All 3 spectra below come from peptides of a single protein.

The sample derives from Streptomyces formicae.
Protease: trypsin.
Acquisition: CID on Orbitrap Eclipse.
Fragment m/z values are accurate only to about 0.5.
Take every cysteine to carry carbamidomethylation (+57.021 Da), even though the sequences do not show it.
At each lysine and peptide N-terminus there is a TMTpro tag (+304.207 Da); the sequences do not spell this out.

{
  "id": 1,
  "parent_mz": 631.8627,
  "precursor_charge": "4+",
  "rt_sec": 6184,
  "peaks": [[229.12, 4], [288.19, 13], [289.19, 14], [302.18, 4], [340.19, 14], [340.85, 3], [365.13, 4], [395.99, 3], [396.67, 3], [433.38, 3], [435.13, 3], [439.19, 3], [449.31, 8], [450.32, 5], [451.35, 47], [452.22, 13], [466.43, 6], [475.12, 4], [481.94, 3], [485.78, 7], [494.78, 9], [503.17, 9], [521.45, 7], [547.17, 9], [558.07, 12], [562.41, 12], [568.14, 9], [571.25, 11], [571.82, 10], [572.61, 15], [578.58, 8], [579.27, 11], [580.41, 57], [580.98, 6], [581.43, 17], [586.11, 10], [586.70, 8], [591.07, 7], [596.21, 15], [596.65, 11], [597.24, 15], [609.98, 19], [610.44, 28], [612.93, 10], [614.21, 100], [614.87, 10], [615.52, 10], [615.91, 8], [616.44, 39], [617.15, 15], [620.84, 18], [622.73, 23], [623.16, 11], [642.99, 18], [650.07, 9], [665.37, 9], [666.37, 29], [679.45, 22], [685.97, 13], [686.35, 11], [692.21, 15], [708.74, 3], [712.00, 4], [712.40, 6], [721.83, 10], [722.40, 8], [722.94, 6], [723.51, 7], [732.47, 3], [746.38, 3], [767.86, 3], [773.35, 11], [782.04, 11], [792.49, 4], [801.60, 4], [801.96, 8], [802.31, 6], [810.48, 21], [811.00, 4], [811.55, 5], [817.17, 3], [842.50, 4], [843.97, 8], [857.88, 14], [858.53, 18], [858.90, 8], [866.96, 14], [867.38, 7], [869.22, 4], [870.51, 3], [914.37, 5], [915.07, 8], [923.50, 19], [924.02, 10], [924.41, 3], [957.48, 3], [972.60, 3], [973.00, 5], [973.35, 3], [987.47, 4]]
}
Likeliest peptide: FAYSNTNYILAGLIVEK
Match confidence: firm, 99%
Other contenders: none
Fragment assignments: y1 = 451.35, y2-H2O = 562.41, y2 = 580.41, y3 = 679.45, b3 = 686.35, y10++ = 712.00, b4 = 773.35, b11++ = 782.04, y4 = 792.49, b12++ or y12-H2O++ = 810.48, b13++ = 866.96, b14++ = 923.50

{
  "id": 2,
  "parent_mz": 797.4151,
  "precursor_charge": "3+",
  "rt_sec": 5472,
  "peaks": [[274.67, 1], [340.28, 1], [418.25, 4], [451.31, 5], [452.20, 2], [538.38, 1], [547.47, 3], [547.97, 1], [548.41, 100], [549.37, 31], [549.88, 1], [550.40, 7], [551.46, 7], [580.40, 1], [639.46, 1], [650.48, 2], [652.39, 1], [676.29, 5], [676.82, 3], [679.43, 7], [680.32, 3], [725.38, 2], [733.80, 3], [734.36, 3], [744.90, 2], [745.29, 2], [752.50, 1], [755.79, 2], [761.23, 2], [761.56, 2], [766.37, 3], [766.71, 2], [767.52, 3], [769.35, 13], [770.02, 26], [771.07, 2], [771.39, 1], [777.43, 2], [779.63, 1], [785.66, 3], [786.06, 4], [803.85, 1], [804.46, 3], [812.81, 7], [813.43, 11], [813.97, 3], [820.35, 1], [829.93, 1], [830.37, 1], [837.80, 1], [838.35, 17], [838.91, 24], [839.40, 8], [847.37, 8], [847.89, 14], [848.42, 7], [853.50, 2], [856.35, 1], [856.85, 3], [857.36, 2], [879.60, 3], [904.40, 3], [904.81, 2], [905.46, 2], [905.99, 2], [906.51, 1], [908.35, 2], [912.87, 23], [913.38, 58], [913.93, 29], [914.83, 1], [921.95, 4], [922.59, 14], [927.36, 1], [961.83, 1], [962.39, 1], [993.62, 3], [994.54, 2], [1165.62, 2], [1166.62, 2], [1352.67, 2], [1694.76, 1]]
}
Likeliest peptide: LSFNLNGDWDASSMPK
Match confidence: firm, 99%
Other contenders: none
Fragment assignments: b1 = 418.25, y1 = 451.31, y1 isotope = 452.20, y2 = 548.41, y2 isotope = 549.37, b9++ = 676.29, y3 = 679.43, y3 isotope = 680.32, b10++ = 733.80, b11++ = 769.35, b13-H2O++ = 847.37, y5 = 853.50, b5 = 879.60, b14-H2O++ = 913.38, b14++ = 921.95, b6 = 993.62, b8 = 1165.62, b8 isotope = 1166.62

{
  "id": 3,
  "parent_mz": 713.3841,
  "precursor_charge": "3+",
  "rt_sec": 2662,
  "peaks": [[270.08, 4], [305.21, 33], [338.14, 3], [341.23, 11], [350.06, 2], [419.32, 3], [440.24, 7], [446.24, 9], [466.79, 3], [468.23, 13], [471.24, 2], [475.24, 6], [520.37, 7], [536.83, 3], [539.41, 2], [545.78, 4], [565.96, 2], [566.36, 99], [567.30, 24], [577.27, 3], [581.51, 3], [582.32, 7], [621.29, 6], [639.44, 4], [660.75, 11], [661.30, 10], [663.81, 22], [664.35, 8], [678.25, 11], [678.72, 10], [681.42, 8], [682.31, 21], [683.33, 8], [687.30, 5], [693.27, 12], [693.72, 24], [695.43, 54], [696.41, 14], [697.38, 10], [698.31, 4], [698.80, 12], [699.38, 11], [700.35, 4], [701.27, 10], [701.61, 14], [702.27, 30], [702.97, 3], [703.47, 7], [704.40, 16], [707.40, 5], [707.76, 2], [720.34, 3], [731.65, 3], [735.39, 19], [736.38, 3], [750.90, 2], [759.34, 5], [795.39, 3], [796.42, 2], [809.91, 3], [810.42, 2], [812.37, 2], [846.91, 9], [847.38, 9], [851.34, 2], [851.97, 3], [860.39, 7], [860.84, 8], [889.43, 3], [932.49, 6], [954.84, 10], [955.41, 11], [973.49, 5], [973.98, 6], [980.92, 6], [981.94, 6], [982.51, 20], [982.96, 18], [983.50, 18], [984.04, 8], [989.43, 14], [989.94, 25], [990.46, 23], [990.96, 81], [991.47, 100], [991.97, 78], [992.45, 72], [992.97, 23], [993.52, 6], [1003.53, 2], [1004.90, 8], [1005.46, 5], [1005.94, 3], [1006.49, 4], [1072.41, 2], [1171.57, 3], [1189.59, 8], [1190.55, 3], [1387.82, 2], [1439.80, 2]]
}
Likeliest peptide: NTTNPGNSVHLPRPSSR
Match confidence: firm, 99%
Other contenders: none
Fragment assignments: b1 = 419.32, y4 = 446.24, y8++ = 475.24, b2 = 520.37, b8++ = 545.78, b3 = 621.29, b10++ = 663.81, y6-H2O = 681.42, y6-NH3 = 682.31, y6-NH3 isotope = 683.33, y6 = 699.38, y6 isotope = 700.35, y13++ = 702.27, b11++ = 720.34, b4 = 735.39, b4 isotope = 736.38, y15++ = 809.91, y7 = 812.37, b13++ = 846.91, y16++ = 860.84, b6 = 889.43, b16++ = 982.51, b7 = 1003.53, b9 = 1189.59, b9 isotope = 1190.55, b11 = 1439.80

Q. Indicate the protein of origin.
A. D-alanyl-D-alanine carboxypeptidase (KY5_7901, A0A291QMI9).

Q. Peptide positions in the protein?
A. FAYSNTNYILAGLIVEK (199-215), NTTNPGNSVHLPRPSSR (237-253), LSFNLNGDWDASSMPK (363-378).

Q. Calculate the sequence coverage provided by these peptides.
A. The coverage comes to 50 of 387 residues, or 13%.